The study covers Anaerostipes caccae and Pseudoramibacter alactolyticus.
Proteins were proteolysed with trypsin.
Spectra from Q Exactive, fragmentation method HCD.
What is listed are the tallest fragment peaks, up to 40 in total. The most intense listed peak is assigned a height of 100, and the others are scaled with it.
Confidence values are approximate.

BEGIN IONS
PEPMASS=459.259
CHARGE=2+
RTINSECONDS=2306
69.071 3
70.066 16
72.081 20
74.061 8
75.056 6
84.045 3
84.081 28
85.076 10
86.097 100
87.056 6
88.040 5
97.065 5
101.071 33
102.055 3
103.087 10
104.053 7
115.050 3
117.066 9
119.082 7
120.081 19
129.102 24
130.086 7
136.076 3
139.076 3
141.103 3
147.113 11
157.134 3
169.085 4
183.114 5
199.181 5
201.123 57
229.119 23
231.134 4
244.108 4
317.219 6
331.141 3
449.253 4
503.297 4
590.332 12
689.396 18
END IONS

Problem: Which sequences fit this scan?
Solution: {"DLVSWGIK": "firm"}

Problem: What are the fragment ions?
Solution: 72.081 imm V; 84.081 imm K-NH3; 86.097 imm L/I; 88.040 a1; 129.102 y1-H2O; 130.086 y1-NH3; 147.113 y1; 201.123 a2; 229.119 b2; 244.108 int(WG); 317.219 y3; 331.141 int(SWG); 503.297 y4; 590.332 y5; 689.396 y6

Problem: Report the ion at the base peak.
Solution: The signal at m/z 86.097 is annotated imm L/I: the immonium ion of leucine or isoleucine.

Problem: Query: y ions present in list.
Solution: y1, y3, y4, y5 and y6.

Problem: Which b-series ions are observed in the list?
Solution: b2.